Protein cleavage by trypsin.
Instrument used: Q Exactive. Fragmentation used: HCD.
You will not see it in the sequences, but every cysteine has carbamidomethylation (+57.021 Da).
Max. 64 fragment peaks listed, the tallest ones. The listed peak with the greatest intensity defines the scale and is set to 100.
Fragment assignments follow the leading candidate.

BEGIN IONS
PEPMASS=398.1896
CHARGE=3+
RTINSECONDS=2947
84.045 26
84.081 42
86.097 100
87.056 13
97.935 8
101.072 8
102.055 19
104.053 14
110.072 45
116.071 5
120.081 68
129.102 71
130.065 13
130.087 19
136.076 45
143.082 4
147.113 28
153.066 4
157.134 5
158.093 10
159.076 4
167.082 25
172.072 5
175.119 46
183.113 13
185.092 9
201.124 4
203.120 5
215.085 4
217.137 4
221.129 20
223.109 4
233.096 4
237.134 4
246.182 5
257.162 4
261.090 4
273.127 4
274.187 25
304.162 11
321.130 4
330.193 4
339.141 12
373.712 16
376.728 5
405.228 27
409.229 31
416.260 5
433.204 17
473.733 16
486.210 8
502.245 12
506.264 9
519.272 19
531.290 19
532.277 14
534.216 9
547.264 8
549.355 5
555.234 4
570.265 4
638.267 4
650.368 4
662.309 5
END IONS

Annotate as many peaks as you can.
120.08 immonium F; 175.12 y1+; 110.07 immonium H; 405.23 y3+; 274.19 y2+; 519.27 y4+; 104.05 immonium M; 87.06 immonium N; 339.14 b3+; 502.25 y4-NH3+; 158.09 y1-NH3+; 486.21 b4+; 203.12 y3++; 321.13 b3-H2O+; 257.16 y2-NH3+; 555.23 b5-H2O+

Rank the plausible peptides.
SNHFSTNMVR - firm

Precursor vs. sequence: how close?
theoretical_mz=398.1891; error=+1.2 ppm.

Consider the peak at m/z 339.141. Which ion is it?
m/z 339.141 is labelled b3+, which refers to the first 3 residues (SNH), charge 1+.

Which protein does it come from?
Peptidase M16 C-terminal domain-containing protein (NEMVEDRAFT_v1g246739, A7SQB7), residues 734 to 743.